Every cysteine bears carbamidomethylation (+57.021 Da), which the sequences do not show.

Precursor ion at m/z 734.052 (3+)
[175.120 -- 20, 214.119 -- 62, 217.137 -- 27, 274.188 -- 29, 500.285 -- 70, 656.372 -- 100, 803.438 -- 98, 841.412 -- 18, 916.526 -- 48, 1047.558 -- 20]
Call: AAAVEAAEAGVGGVMLFGVPEVR
ID confidence: 0.90
Theoretical neutral mass: 2199.1358 Da | Measured neutral mass: 2199.134 Da
Peaks accounted for: {"y1": 175.120, "b3": 214.119, "y2": 274.188, "y4": 500.285, "y6": 656.372, "y7": 803.438, "b10": 841.412, "y8": 916.526, "y9": 1047.558}

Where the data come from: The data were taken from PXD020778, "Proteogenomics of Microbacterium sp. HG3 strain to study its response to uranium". Taxon: Microbacterium sp. Conditions of this sample: strain: HG3. Protein cleavage by trypsin. Spectrometer: Q Exactive HF.